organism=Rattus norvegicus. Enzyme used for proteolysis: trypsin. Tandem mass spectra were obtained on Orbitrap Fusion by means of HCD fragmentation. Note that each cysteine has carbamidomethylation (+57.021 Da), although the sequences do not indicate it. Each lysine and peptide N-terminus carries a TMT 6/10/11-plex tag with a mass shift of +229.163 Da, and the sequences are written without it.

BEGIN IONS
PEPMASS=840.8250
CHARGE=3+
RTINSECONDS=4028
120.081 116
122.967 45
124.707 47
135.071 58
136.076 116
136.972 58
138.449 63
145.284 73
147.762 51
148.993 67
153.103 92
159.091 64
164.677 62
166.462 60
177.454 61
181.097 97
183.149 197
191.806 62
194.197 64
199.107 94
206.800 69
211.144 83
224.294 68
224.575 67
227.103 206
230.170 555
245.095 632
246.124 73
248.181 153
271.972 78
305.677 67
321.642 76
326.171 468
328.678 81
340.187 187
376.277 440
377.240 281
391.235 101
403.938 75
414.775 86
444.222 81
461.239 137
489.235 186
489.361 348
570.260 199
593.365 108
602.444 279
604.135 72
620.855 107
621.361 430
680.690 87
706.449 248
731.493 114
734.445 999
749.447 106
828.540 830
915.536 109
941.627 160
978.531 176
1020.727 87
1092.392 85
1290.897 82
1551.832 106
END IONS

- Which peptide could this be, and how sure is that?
  FPFIPM(ox)PLDYILPELLK (confidence 0.99)

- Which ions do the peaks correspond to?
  [(120.08, "imm F"), (136.08, "imm Y"), (183.15, "int IP-CO"), (199.11, "int PE-CO"), (211.14, "int IP"), (227.10, "int PE"), (230.17, "tag ion"), (245.10, "int PM(ox)"), (326.17, "int PLD"), (340.19, "int LPE"), (376.28, "y1"), (377.24, "b1"), (414.78, "y5^2"), (489.24, "int PLDY"), (489.36, "y2"), (570.26, "int PM(ox)PLD"), (593.37, "a3"), (602.44, "y3"), (621.36, "b3"), (706.45, "a4"), (731.49, "y4"), (734.45, "b4"), (828.54, "y5"), (941.63, "y6"), (978.53, "b6")]

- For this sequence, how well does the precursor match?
  Since the calculated m/z is 840.8246, the error works out to +0.5 ppm.

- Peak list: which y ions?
  y1, y2, y3, y4, y5 and y6.

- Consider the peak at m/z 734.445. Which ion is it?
  m/z 734.445 is identified as b4, representing the first 4 residues (FPFI), charge 1+.

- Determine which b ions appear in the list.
  b1, b3, b4 and b6.